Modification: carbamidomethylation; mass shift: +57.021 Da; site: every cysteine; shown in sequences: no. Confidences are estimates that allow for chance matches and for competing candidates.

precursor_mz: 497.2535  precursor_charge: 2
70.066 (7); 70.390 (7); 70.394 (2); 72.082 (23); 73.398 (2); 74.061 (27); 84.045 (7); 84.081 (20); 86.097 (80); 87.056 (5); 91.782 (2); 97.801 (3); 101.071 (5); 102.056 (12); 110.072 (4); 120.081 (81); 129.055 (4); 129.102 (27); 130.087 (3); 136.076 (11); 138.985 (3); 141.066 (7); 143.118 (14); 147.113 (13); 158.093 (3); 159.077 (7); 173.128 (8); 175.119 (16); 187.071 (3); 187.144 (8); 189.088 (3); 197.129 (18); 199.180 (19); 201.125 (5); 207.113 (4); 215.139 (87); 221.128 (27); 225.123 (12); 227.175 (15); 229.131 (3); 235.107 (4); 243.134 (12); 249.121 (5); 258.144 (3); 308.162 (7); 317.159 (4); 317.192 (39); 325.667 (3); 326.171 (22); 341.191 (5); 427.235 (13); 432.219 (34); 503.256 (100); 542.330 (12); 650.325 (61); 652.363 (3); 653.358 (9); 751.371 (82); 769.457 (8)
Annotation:
- 74.061: immonium T
- 84.045: immonium E-H2O
- 86.097: immonium L/I
- 102.056: a1
- 120.081: immonium F
- 158.093: y1-NH3
- 159.077: internal AD-CO
- 175.119: y1
- 187.071: internal AD
- 215.139: a2
- 221.128: internal TF-CO
- 225.123: b2-H2O
- 229.131: y2-NH3
- 243.134: b2
- 249.121: internal TF
- 317.192: y3
- 325.667: y6 2+
- 326.171: b3-H2O
- 432.219: y4
- 503.256: y5
- 650.325: y6
- 751.371: y7
Proposed sequence: ELTFADAAR, 0.99
Elemental formula: C43H68N12O15
Explained intensity: 70%
Cleavages seen: 6 of 8
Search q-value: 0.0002
Protein: Periplasmic chaperone for outer membrane proteins SurA (SAMN05444388_11337, A0A1M5U7T8)
Location: 339-347
Species: Flavobacterium johnsoniae
Measured neutral mass: 992.492 Da
Order not fixed by the main ion series: E1-L2

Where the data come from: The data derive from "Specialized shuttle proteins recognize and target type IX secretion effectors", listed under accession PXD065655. Sample organism: Flavobacterium johnsoniae. Recorded for this sample: strain: CJ1827 (streptomycin-resistant derivative of ATCC 17061); material: cell lysate; medium: Casitone Yeast Extract (CYE); extract: anti-GFP co-immunoprecipitation after DSSO cross-linking. The digest was prepared with trypsin. Instrument: Q Exactive Plus. Multiply charged fragments may be listed at their singly charged m/z, since the data were charge-deconvoluted.